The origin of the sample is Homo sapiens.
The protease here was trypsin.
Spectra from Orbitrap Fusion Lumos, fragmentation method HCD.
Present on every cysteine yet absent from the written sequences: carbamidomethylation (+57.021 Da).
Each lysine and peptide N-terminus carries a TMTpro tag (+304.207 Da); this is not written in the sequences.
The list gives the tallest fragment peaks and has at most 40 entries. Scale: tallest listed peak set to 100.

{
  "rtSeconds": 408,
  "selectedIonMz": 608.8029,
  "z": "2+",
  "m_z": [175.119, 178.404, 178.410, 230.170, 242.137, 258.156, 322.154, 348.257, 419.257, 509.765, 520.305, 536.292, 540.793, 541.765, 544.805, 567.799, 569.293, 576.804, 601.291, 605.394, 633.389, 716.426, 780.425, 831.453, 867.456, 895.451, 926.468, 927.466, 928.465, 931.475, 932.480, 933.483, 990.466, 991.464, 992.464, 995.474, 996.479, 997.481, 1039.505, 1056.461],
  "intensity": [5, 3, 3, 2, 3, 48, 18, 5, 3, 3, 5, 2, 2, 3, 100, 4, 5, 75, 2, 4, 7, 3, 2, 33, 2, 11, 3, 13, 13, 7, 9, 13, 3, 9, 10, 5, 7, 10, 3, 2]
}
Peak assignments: y1 (175.119), y2 (322.154), b1 (419.257), b2 (520.305), b3 (633.389), b4 (780.425), b5 (895.451), y2-CH4SO (258.156), b4-CH4SO (716.426), b5-CH4SO (831.453), a3 (605.394), a5 (867.456), parent-CH4SO++ (576.804)
Putative peptide: NTLM[Oxidation]DM[Oxidation]R
Confidence: probable, 90%
Monoisotopic mass: 1215.5912 Da; Bond coverage: 6 of 6; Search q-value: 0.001; Neutral mass: 1215.591 Da; Order not shown by the fragments: none